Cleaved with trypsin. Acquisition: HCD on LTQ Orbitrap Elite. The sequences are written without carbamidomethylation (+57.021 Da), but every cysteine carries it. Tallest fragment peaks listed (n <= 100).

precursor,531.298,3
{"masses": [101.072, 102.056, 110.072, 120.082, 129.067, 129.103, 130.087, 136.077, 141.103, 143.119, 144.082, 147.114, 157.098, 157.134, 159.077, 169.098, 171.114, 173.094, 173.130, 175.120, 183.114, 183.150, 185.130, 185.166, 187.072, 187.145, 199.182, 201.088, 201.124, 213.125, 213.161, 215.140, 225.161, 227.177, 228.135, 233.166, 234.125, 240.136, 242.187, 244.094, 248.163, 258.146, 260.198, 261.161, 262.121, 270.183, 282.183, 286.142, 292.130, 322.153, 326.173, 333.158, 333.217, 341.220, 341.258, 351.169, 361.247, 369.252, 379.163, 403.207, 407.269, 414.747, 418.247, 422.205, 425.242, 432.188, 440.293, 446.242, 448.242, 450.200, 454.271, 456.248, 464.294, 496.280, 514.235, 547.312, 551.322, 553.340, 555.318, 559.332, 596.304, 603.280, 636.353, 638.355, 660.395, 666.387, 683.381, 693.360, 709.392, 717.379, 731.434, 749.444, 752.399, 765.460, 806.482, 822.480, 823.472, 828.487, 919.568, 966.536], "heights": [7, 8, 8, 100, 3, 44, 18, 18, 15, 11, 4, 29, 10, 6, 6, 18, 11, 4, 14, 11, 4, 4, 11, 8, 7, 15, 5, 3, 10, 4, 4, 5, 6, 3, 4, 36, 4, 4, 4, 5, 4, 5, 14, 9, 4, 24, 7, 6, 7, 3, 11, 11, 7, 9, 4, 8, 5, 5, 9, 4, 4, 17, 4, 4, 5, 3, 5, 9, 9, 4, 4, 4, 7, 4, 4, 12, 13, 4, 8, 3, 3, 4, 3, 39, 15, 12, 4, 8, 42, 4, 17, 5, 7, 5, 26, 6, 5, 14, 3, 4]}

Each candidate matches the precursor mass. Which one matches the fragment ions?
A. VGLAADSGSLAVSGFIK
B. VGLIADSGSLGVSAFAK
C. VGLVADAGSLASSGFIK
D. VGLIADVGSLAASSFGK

(C)
Matched b and y ions by option: 8 for A, 4 for B, 15 for C and 4 for D.

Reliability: 0.99
Identified fragments:
| m/z | ion |
|---|---|
| 147.114 | y1 |
| 260.198 | y2 |
| 407.269 | y3 |
| 464.294 | y4 |
| 551.322 | y5 |
| 638.355 | y6 |
| 709.392 | y7 |
| 822.480 | y8 |
| 966.536 | y10 |
| 157.098 | b2 |
| 270.183 | b3 |
| 369.252 | b4 |
| 440.293 | b5 |
| 555.318 | b6 |
| 683.381 | b8 |
| 130.087 | y1-NH3 |
| 752.399 | b9-H2O |
| 129.103 | a2 |
| 242.187 | a3 |
| 341.258 | a4 |
| 240.136 | int GSL-H2O |
| 244.094 | int DAG |
| 258.146 | int GSL |
| 286.142 | int VAD |
| 292.130 | int SGF |
| 341.220 | int GLVA |
| 379.163 | int SSGF |
| 120.082 | immonium F |